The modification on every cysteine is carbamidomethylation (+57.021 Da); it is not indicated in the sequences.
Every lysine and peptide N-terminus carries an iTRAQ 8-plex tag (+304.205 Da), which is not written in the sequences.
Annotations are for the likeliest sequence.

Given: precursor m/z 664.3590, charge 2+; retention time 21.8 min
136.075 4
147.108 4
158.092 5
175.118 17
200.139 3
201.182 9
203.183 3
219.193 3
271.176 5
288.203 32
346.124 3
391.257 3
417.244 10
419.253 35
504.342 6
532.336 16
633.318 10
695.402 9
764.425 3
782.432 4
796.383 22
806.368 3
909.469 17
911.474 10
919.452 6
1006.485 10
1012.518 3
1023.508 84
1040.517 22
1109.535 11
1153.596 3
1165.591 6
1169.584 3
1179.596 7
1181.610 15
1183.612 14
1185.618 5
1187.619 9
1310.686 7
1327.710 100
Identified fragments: 175.118 y1 +R, 288.203 y2 +L, 417.244 y3 +E, 633.318 y5 +SE, 796.383 y6 +Y, 909.469 y7 +I, 419.253 b1 +N, 532.336 b2 +I, 695.402 b3 +Y, 782.432 b4 +S, 911.474 b5 +E, 1040.517 b6 +E, 1153.596 b7 +L, 158.092 y1-NH3, 271.176 y2-NH3, 764.425 b4-H2O, 391.257 a1, 504.342 a2, 1012.518 a6, 1327.710 p, 346.124 internal SEE, 136.075 imm Y
Candidate: NIYSEELR
How sure: 99%
Not ruled out: none in contention
Calculated mass: 1326.7086 Da; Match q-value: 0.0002; Protein match: Prelamin-A/C (Lmna, P48678); Position in protein: 209-216; Taxon: Mus musculus; Residues whose order the peaks leave open: none

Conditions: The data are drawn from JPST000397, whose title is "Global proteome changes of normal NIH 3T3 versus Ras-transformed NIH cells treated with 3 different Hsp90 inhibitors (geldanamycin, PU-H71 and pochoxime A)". The sample is from Mus musculus. Sample conditions: material: cultured fibroblast cells; time: 24 h treatment; medium: DMEM with 10% fetal bovine serum; mixed in run: normal NIH-3T3 and Ras-transformed NIH-3T3 cells treated with vehicle (DMSO), geldanamycin, PU-H71 or pochoxime A. Proteins were digested with trypsin. Acquisition instrument: TripleTOF 5600.